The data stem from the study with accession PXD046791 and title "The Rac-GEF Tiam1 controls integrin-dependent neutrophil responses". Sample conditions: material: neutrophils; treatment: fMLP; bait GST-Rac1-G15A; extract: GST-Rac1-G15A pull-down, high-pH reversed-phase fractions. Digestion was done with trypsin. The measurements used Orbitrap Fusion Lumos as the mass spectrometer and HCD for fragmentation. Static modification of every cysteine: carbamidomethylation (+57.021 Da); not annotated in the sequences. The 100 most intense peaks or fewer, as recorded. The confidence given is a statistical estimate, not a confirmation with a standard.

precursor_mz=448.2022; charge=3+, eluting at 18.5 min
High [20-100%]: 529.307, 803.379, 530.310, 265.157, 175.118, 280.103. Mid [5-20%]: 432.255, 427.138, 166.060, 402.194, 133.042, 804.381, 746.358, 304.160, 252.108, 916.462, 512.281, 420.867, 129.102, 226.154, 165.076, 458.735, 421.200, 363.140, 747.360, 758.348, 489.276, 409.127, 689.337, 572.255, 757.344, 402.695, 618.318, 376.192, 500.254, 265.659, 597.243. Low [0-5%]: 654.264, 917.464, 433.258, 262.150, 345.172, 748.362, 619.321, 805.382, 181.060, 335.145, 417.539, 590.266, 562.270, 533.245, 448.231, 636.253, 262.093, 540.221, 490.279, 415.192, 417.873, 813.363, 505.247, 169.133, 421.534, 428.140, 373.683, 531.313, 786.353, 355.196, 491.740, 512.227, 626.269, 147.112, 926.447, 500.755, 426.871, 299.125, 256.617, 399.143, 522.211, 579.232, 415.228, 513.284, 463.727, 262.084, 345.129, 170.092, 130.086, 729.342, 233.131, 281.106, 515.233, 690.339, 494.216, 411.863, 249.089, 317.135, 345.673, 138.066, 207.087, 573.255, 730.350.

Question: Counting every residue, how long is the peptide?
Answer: 11 residues in total.

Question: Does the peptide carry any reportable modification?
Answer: Yes, as follows: formylation on the N-terminus and oxidation on M3.

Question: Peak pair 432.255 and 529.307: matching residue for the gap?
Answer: They sit 97.052 apart, and that matches proline (P) (residue mass 97.053).

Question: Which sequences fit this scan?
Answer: (fo)-HNM(ox)LGGCPKER
Conf.: fairly high

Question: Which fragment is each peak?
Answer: 529.307 y4, 803.379 y7, 530.310 y4 isotope, 265.157 y4^2+, 175.118 y1, 280.103 b2, 432.255 y3, 427.138 b3, 166.060 b1, 402.194 y7^2+, 133.042 immonium C(cam), 804.381 y7 isotope, 746.358 y6, 304.160 y2, 252.108 a2, 916.462 y8, 512.281 y4-NH3, 226.154 internal PK, 458.735 y8^2+, 363.140 b3-CH4SO, 747.360 y6 isotope, 409.127 b3-H2O, 689.337 y5, 402.695 y7^2+ isotope, 265.659 y4^2+ isotope, 597.243 b5, 654.264 b6, 917.464 y8 isotope, 433.258 y3 isotope, 345.172 y5^2+, 748.362 y6 2nd isotope, 805.382 y7 2nd isotope, 590.266 b6-CH4SO, 533.245 b5-CH4SO, 636.253 b6-H2O, 262.093 b2-H2O, 540.221 b4, 428.140 b3 isotope, 373.683 y6^2+, 531.313 y4 2nd isotope, 786.353 y7-NH3, 355.196 internal PKE, 512.227 a4, 626.269 a6, 426.871 parent-CH4SO^3+, 299.125 b5^2+, 399.143 a3, 522.211 b4-H2O, 579.232 b5-H2O, 415.228 y3-NH3, 513.284 y4-NH3 isotope, 262.084 internal NM(ox), 281.106 b2 isotope, 690.339 y5 isotope, 345.673 y5^2+ isotope, 138.066 a1

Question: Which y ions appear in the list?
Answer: y1, y2, y3, y4, y5, y6, y7 and y8.

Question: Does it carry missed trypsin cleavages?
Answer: Missed cleavages: 1; C-terminal to K9.

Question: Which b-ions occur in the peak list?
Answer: b1, b2, b3, b4, b5 and b6.